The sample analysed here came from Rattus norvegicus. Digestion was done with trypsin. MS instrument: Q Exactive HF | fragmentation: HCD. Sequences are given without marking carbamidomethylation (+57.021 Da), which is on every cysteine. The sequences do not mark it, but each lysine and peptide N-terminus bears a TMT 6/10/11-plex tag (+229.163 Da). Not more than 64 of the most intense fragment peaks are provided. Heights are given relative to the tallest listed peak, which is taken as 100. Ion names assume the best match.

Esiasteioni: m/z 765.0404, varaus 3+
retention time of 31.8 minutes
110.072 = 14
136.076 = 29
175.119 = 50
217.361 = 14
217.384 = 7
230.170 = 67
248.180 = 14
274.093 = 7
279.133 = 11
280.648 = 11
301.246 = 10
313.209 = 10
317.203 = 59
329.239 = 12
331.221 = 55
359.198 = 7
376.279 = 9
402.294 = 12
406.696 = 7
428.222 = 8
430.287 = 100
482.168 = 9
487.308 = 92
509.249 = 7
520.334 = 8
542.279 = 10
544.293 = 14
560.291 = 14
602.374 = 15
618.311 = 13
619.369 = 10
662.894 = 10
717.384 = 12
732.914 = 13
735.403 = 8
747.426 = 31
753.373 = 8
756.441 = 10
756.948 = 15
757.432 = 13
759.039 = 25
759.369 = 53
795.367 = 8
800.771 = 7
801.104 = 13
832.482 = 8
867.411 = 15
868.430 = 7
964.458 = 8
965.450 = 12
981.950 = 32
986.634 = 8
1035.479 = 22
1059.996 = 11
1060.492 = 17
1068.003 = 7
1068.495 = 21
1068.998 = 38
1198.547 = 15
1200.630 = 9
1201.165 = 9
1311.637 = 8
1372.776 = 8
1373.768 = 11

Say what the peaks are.
y1+ = 175.119; y2+ = 331.221; y4+ = 560.291; y4++ = 280.648; y6++ = 406.696; b1+ = 329.239; b3+ = 618.311; b4+ = 717.384; b6+ = 964.458; b7+ = 1035.479; b8+ = 1198.547; b9+ = 1311.637; b13++ = 867.411; b15++ = 981.950; b16++ = 1059.996; y2-H2O+ = 313.209; y4-H2O+ = 542.279; y8-NH3+ = 965.450; a1+ = 301.246; parent-H2O+++ = 759.039; parent-NH3+++ = 759.369; int. CSAY = 482.168; H immonium = 110.072; Y immonium = 136.076; cleaved tag = 230.170; b16++ iso1 = 1060.492

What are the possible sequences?
VCEVCSAYLGLHDNDRR
How sure: 0.99